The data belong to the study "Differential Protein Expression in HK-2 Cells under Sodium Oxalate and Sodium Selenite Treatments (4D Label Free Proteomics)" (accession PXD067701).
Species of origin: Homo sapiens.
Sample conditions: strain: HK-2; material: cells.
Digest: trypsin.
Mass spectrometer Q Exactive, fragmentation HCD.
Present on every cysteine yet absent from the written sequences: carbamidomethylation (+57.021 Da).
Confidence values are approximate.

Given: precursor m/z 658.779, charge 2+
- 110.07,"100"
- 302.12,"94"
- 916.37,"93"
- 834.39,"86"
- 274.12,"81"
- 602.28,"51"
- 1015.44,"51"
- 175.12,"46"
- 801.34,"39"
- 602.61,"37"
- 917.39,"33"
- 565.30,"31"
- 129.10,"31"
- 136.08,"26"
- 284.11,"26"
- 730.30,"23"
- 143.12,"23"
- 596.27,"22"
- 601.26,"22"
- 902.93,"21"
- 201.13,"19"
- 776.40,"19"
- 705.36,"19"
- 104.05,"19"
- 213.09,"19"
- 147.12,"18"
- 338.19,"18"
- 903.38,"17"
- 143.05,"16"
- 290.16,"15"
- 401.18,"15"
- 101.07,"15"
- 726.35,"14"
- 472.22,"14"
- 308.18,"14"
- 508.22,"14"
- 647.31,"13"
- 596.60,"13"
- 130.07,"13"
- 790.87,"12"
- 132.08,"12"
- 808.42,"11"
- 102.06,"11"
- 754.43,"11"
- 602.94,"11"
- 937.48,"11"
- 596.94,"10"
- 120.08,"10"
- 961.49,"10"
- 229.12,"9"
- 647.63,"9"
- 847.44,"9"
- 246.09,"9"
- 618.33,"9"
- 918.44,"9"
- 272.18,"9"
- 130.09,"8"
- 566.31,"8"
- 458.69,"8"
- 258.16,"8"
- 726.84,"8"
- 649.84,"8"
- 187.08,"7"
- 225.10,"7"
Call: DWVDAEECHR (0.99)
Calculated monoisotopic mass: 1315.5251 Da; Bond coverage: 7 of 9; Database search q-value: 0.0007; Taxon: Homo sapiens; Precursor neutral mass: 1315.543 Da; Cleavage: one end was not made by the enzyme; Residues the ladder does not order: D1-W2, C8-H9
Fragment ions:
- 110.07: Imm-H
- 302.12: b2
- 916.37: y7
- 274.12: a2
- 1015.44: y8
- 175.12: y1
- 801.34: y6
- 284.11: b2-H2O
- 730.30: y5
- 601.26: y4
- 401.18: y6++
- 472.22: y3
- 508.22: y8++
- 102.06: Imm-E
- 458.69: y7++